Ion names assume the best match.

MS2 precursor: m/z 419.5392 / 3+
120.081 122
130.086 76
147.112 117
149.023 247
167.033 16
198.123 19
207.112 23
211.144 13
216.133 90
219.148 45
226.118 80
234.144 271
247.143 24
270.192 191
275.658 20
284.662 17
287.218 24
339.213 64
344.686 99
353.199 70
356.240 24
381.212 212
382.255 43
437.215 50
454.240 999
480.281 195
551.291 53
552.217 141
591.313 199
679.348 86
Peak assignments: 147.112 is y(1) +K | 234.144 is y(2) +S | 381.212 is y(3) +F | 480.281 is y(4) +V | 353.199 is y(6)^2 +PQ | 270.192 is b(2) +RI | 552.217 is b(4) +S[Phospho]D | 130.086 is y(1)-17 | 216.133 is y(2)-18 | 591.313 is y(5)-17 | 344.686 is y(6)-17^2 | 339.213 is b(3)-98 | 454.240 is b(4)-98 | 551.291 is b(5)-98 | 679.348 is b(6)-98 | 198.123 is int PQ-28 | 219.148 is int VF-28 | 226.118 is int PQ | 247.143 is int VF | 120.081 is immonium F
ID: RIS[Phospho]DPQVFSK
Probability correct: 99%
Not ruled out: none
PTMs: phosphorylation on S3
Monoisotopic mass: 1255.5962 Da
Mass error: -0.3 ppm
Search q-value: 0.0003
From protein: Filamin A-interacting protein 1-like (FILIP1L, Q4L180)
Organism: Homo sapiens
Observed mass: 1255.596 Da

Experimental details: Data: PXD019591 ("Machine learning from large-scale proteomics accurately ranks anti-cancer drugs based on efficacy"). The sample derives from Homo sapiens. The protease here was trypsin. Acquired on Q Exactive Plus.